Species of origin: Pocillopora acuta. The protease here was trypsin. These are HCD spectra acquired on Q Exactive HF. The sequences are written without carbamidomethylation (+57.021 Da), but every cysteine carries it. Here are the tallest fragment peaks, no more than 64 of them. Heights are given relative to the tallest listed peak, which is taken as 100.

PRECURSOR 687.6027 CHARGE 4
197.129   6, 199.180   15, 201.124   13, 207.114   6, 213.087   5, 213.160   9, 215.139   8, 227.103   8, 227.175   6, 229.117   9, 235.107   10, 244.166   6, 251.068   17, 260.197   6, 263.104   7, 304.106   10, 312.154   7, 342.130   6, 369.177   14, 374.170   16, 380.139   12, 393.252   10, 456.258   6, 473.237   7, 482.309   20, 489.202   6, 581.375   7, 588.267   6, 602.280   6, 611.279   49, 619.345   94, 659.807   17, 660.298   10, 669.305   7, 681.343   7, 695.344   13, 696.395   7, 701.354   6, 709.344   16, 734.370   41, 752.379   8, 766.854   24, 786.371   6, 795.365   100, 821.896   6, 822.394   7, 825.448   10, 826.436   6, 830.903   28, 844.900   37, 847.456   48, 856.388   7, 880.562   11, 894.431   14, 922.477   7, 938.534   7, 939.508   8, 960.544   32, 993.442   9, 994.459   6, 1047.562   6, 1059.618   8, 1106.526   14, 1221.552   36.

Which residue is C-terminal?
K, lysine.

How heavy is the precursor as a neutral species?
Neutral mass: 2746.382 Da; formula: (m/z − 1.00728) × 4.

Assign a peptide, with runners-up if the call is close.
DFVDHIEHIDPVDGVVLIDPEFVK, 0.99

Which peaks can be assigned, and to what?
393.25: y3, 197.13: y3 2+, 619.35: y5, 734.37: y6, 847.46: y7, 960.54: y8, 1059.62: y9, 263.10: b2, 856.39: b7, 993.44: b8, 1106.53: b9, 1221.55: b10, 611.28: b10 2+, 659.81: b11 2+, 709.34: b12 2+, 473.24: b12 3+, 766.85: b13 2+, 795.37: b14 2+, 844.90: b15 2+, 894.43: b16 2+, 602.28: b10-H2O 2+, 235.11: a2, 199.18: internal LI-CO, 201.12: internal ID-CO, 213.09: internal DP, 213.16: internal VL, 227.10: internal PE, 227.18: internal LI, 229.12: internal ID, 312.15: internal DPV, 342.13: internal DPE, 369.18: internal PVDG, 374.17: internal PEF, 489.20: internal DPEF

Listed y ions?
y3, y5, y6, y7, y8 and y9.

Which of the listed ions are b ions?
b2, b7, b8, b9, b10, b11, b12, b13, b14, b15 and b16.